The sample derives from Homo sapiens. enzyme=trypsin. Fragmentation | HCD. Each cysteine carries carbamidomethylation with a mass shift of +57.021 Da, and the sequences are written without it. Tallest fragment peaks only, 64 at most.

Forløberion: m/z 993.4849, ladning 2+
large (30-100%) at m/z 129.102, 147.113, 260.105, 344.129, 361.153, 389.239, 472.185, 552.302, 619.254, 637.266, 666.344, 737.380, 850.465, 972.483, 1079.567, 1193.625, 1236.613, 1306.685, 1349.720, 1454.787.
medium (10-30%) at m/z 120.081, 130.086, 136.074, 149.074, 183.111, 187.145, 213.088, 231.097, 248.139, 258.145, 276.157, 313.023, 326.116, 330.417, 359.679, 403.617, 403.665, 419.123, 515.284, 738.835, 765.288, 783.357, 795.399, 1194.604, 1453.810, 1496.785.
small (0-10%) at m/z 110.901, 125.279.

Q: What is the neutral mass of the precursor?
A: First m/z − 1.00728, then × 2: 1984.955 Da.

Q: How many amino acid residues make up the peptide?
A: Length: 16 residues.

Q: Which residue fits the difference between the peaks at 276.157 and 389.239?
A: That is a gap of 113.082, so it matches leucine or isoleucine (L/I) (residue mass 113.084).

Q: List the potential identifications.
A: ETMQFLNDR[Deamidated]LANYLEK
Reliability: highly likely, 90%
Competing matches: ETMQFLN[Deamidated]DRLANYLEK [less likely, 10%]
The site of the modification is ambiguous.

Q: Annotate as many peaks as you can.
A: y5 666.344; y6 737.380; b4-H2O 472.185; y4 552.302; y10 1236.613; b5-H2O 619.254; internal MQ 260.105; y7 850.465; y3 389.239; internal TMQ 361.153; b3-H2O 344.129; y1-H2O 129.102; y1 147.113; y11 1349.720; b5 637.266; y12 1496.785; b2-H2O 213.088; imm Y 136.074; b2 231.097; y2-H2O 258.145; y1-NH3 130.086; y2 276.157; imm F 120.081

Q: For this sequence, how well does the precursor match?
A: The calculated value is m/z 993.4855, and the resulting error is -0.6 ppm.

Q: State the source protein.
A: Keratin, type I cuticular Ha6 (KRT36, O76013), residues 95 to 110; the same sequence is also encoded elsewhere (other genes: 1).